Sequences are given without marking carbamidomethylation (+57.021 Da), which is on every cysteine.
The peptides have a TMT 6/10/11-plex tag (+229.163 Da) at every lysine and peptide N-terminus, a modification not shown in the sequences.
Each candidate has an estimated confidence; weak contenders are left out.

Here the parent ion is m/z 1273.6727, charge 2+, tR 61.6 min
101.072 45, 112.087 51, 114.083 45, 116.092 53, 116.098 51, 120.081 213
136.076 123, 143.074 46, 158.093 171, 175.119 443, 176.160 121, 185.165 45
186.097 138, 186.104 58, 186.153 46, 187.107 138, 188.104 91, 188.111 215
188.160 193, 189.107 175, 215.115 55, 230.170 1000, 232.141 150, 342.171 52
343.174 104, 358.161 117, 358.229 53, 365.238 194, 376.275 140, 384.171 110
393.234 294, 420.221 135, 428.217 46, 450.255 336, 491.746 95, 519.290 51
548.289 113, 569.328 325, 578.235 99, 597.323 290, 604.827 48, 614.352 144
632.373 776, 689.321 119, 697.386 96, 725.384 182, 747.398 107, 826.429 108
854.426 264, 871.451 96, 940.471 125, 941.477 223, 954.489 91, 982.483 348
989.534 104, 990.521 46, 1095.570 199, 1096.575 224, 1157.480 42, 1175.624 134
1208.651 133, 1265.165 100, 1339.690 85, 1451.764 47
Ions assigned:
  175.119 y(1)+ +R
  232.141 y(2)+ +G
  420.221 y(4)+ +ST
  519.290 y(5)+ +V
  632.373 y(6)+ +L
  747.398 y(7)+ +D
  989.534 y(9)+ +LE
  1175.624 y(11)+ +SV
  1451.764 y(13)+ +LY
  393.234 b(1)+ +Y
  450.255 b(2)+ +G
  597.323 b(3)+ +F
  725.384 b(4)+ +Q
  854.426 b(5)+ +E
  982.483 b(6)+ +Q
  1095.570 b(7)+ +L
  1208.651 b(8)+ +L
  158.093 y(1)-NH3+
  215.115 y(2)-NH3+
  365.238 a(1)+
  569.328 a(3)+
  697.386 a(4)+
  826.429 a(5)+
  954.489 a(6)+
  1265.165 prec-NH3++
  187.107 internal SV
  358.161 internal LED
  101.072 imm. Q
  112.087 imm. R-NH3
  120.081 imm. F
  136.076 imm. Y
  230.170 intact tag
  1096.575 b(7)+ M+1
Leading candidate: YGFQEQLLYSVLEDLVSTGR, probability 99%
Share of listed intensity explained: 70% | Bonds covered: 16 of 19 | Taxon: Mus musculus | Residues whose order the peaks leave open: S10-V11, L12-E13, S17-T18

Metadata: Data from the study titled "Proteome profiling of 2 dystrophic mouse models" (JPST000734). The origin of the sample is Mus musculus. Experimental condition: strain: C57BL/6 background; material: tibialis anterior muscle; health: mixed: healthy and Duchenne muscular dystrophy models; time: 16 weeks of age; multiplexed genotypes: wild type, mdx, mdx52 (3 mice each); fraction: IEF fraction 25. Protein digestion was performed with trypsin. Tandem mass spectra were obtained on Q Exactive by means of HCD fragmentation.